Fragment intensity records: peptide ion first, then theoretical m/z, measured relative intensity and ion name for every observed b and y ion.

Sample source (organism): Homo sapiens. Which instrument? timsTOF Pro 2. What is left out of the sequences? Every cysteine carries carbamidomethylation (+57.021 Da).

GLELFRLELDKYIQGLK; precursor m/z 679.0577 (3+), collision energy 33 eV
> 738.433 100 y12++
> 593.827 57 b10++
> 425.263 57 y7++
> 603.840 56 y10++
> 660.382 55 y11++
> 539.319 49 y9++
> 933.030 47 y15++
> 1077.630 43 y9+
> 721.424 42 y6+
> 739.406 40 b12++
> 716.409 34 b6+
> 989.572 34 y16++
> 811.967 34 y13++
> 795.948 32 b13++
> 1071.620 31 b9+
> 868.509 31 y14++
> 958.536 31 b8+
> 445.277 26 y4+
> 260.197 24 y2+
> 829.493 22 b7+
> 849.519 13 y7+
> 945.030 12 b16++
> 964.546 9 y8+

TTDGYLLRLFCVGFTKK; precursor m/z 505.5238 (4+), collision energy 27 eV
> 908.993 100 y15++
> 290.676 93 y5++
> 460.745 88 b8++
> 851.479 80 y14++
> 376.255 68 y3+
> 628.353 66 y10++
> 580.345 61 y5+
> 839.444 60 y7+
> 741.437 57 y12++
> 684.895 56 y11++
> 523.324 53 y4+
> 275.208 51 y2+
> 679.414 48 y6+
> 550.302 40 y9++
> 1099.597 38 y9+
> 1033.568 26 b9+
> 1180.636 20 b10+
> 822.968 7 y13++

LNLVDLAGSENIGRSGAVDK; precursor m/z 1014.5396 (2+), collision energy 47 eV
> 1473.766 100 y15+
> 739.435 76 b7+
> 1360.682 68 y14+
> 489.267 66 y5+
> 1016.548 66 y10+
> 1012.531 60 b10+
> 1289.644 55 y13+
> 732.400 51 y7+
> 555.314 43 b5+
> 796.456 42 b8+
> 1452.781 41 b14+
> 1145.591 37 y11+
> 1588.792 18 y16+
> 341.218 17 b3+

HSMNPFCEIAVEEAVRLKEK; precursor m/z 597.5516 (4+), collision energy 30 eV
> 470.182 100 b4+
> 837.448 57 y14++
> 404.250 55 y3+
> 714.303 55 b6+
> 551.317 50 y9++
> 600.851 49 y10++
> 636.370 46 y11++
> 757.433 46 y13++
> 356.139 45 b3+
> 1200.695 42 y10+
> 1003.376 41 b8+
> 486.795 40 y8++
> 692.912 39 y12++
> 1384.816 35 y12+
> 1116.460 34 b9+
> 437.670 34 b7++
> 276.155 33 y2+
> 910.982 28 y15++
> 673.436 28 y5+
> 972.584 26 y8+
> 1187.497 23 b10+
> 843.541 23 y7+
> 1101.626 22 y9+
> 874.333 22 b7+
> 1271.732 7 y11+

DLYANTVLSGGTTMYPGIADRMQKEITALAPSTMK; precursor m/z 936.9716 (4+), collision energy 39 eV
> 1002.534 100 y18++
> 777.378 90 b7+
> 890.462 87 b8+
> 1161.103 81 y21++
> 577.262 79 b5+
> 1079.572 76 y20++
> 1164.554 72 b22++
> 818.444 65 y8+
> 1277.147 60 y23++
> 945.992 59 y17++
> 392.182 58 b3+
> 645.360 54 y12++
> 563.286 52 y5+
> 1161.618 50 y11+
> 1226.624 50 y22++
> 678.309 50 b6+
> 1192.584 50 b12+
> 1293.632 46 b13+
> 634.323 42 y6+
> 977.494 42 b9+
> 919.492 39 y9+
> 1356.182 36 y25++
> 379.201 20 y3+
> 463.219 6 b4+

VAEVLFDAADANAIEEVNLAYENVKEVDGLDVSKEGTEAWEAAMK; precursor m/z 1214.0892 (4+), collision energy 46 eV
> 1196.589 100 y22++
> 399.224 70 b4+
> 845.440 68 b8+
> 774.403 66 b7+
> 300.155 61 b3+
> 1399.663 53 y25++
> 512.308 43 b5+
> 659.376 42 b6+
> 916.477 39 b9+
> 1102.542 37 b11+

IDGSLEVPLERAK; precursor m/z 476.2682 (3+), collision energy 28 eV
> 713.430 100 y6+
> 599.843 78 y11++
> 640.846 55 b12++
> 373.172 51 b4+
> 657.357 50 y12++
> 571.332 47 y10++
> 616.378 47 y5+
> 941.541 45 y8+
> 812.499 39 y7+
> 486.256 36 b5+
> 286.140 32 b3+
> 374.251 28 y3+
> 714.367 28 b7+
> 1054.625 26 y9+
> 615.298 10 b6+
> 503.294 6 y4+

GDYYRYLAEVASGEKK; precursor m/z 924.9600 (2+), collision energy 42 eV
> 619.341 100 y6+
> 548.304 93 y5+
> 1301.616 80 b11+
> 931.431 79 b7+
> 1388.648 59 b12+
> 718.409 56 y7+
> 818.347 31 b6+
> 1230.579 26 b10+
> 275.208 12 y2+

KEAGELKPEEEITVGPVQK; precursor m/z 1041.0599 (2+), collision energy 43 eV
> 471.293 100 y4+
> 515.246 81 b5+
> 528.314 74 y5+
> 628.330 71 b6+
> 756.425 69 b7+
> 1099.599 51 y10+
> 1553.806 25 b14+
> 1353.690 16 b12+

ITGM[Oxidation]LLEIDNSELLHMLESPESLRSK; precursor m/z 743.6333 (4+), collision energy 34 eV
> 452.248 100 y8++
> 1277.165 83 y22++
> 774.407 81 b7+
> 295.685 78 y5++
> 707.361 74 y12++
> 408.732 72 y7++
> 1043.018 71 y18++
> 1164.081 70 y20++
> 1099.560 66 y19++
> 884.967 64 y15++
> 887.491 63 b8+
> 516.770 61 y9++
> 985.504 59 y17++
> 590.362 58 y5+
> 419.196 57 b4+
> 719.405 52 y6+
> 1145.616 50 y10+
> 645.364 49 b6+
> 816.457 47 y7+
> 903.489 47 y8+
> 820.445 44 y14++
> 1332.635 41 b12+
> 928.483 35 y16++
> 1526.800 30 y13+
> 1276.657 22 y11+
> 1413.715 21 y12+
> 763.903 19 y13++
> 532.280 6 b5+

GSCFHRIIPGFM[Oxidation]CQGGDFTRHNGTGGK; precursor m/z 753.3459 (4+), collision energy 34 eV
> 486.248 100 b8++
> 858.404 100 b7+
> 882.892 88 b15++
> 652.311 83 y13++
> 537.776 76 y10++
> 854.381 74 b14++
> 971.918 68 y18++
> 636.819 59 b11++
> 796.355 59 y15++
> 1076.986 59 y20++
> 971.488 58 b8+
> 429.706 57 b7++
> 716.340 48 y14++
> 1020.444 37 y19++
> 1272.631 21 b11+

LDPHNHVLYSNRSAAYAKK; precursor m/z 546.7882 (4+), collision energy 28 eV
> 629.831 100 y11++
> 735.907 70 y13++
> 548.299 66 y10++
> 407.204 63 b7++
> 686.373 59 y12++
> 861.458 57 y15++
> 738.414 56 y7+
> 714.332 55 b6+
> 275.208 50 y2+
> 804.436 28 y14++
> 813.400 24 b7+
> 577.273 21 b5+
> 357.670 7 b6++

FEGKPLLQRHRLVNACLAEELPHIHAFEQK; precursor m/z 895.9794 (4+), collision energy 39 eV
> 275.171 100 y2+
> 610.333 68 y10++
> 553.791 57 y9++
> 1117.105 54 b19++
> 960.523 49 b16++
> 1009.521 43 y8+
> 1238.168 41 b21++
> 1181.626 38 b20++
> 551.282 36 y4+
> 872.462 33 y7+
> 622.320 29 y5+
> 1219.658 24 y10+
> 380.193 10 y6++
> 759.378 10 y6+
> 1106.574 5 y9+

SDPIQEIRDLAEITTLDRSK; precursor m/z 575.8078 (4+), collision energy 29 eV
> 300.119 100 b3+
> 670.304 100 b6+
> 467.272 97 y8++
> 618.357 94 y5+
> 390.246 88 y3+
> 719.405 84 y6+
> 944.510 75 y16++
> 880.481 72 y15++
> 1001.052 64 y17++
> 619.822 62 b11++
> 505.273 59 y4+
> 820.452 59 y7+
> 1062.579 56 y9+
> 1133.616 55 y10+
> 567.312 50 y10++
> 933.536 48 y8+
> 1049.579 48 y18++
> 681.367 38 y12++